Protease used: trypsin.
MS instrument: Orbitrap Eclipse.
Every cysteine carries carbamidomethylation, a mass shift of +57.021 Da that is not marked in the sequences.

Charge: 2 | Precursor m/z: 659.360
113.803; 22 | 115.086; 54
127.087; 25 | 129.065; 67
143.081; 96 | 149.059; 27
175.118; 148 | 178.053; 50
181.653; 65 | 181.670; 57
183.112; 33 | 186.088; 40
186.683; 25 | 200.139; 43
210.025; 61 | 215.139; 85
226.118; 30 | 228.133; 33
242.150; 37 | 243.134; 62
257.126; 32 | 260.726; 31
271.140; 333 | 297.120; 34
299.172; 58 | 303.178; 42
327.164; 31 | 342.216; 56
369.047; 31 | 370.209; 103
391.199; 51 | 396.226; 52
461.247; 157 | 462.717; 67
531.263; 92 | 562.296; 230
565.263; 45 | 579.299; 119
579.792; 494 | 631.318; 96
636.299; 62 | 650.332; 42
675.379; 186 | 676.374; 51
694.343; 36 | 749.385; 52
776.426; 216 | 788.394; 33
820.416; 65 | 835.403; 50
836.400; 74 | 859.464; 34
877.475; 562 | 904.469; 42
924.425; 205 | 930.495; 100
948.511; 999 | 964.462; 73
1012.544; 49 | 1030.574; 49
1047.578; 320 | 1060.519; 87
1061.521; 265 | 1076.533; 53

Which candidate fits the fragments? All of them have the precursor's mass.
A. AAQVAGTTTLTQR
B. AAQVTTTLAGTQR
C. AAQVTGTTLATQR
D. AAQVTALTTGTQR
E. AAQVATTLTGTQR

E, sequence AAQVATTLTGTQR.

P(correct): 99%
Fragment annotation:
175.118	y1+
303.178	y2+
461.247	y4+
562.296	y5+
675.379	y6+
776.426	y7+
877.475	y8+
948.511	y9+
1047.578	y10+
143.081	b2+
271.140	b3+
370.209	b4+
859.464	y8-H2O+
930.495	y9-H2O+
115.086	a2+
342.216	a4+
200.139	internal-QV-CO
215.139	internal-TL
228.133	internal-QV
299.172	internal-AQV